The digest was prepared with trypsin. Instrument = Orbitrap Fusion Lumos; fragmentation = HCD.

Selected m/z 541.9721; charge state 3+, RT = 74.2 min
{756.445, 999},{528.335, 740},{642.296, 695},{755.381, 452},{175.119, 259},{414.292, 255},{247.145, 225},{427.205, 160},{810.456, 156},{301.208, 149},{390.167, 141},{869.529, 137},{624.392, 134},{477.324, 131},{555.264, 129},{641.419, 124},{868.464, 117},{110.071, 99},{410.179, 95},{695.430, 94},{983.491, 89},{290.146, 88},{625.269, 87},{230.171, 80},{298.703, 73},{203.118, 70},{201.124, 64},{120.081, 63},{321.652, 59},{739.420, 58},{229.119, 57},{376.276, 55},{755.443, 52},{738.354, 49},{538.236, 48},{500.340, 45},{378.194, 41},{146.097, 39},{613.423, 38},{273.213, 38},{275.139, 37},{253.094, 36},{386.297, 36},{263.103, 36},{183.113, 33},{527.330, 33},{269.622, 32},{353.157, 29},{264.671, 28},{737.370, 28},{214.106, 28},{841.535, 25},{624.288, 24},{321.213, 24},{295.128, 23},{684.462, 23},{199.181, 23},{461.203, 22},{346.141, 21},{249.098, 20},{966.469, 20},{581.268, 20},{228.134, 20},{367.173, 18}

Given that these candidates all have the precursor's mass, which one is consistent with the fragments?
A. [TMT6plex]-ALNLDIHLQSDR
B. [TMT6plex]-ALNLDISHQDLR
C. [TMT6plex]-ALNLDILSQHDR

(C)
Totals of matched b and y ions: 13 for A, 11 for B and 17 for C.

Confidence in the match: secure, 99%
Fragment matches: Imm-H at 110.071, y1 at 175.119, int(LS-H2O) at 183.113, int(LS) at 201.124, y3²⁺ at 214.106, int(LN) at 228.134, int(LD) at 229.119, tag ion at 230.171, int(HD) at 253.094, y4-NH3²⁺ at 269.622, a1 at 273.213, y2 at 290.146, b1 at 301.208, y5²⁺ at 321.652, int(SQH) at 353.157, y6²⁺ at 378.194, a2 at 386.297, y3-NH3 at 410.179, b2 at 414.292, y3 at 427.205, a3 at 500.340, b3 at 528.335, y4-NH3 at 538.236, y4 at 555.264, a4 at 613.423, y5-H2O at 624.288, b4-NH3 at 624.392, y5-NH3 at 625.269, b4 at 641.419, y5 at 642.296, y6-H2O at 737.370, y6-NH3 at 738.354, b5-NH3 at 739.420, y6 at 755.381, b5 at 756.445, a6 at 841.535, y7 at 868.464, b6 at 869.529, y8-NH3 at 966.469, y8 at 983.491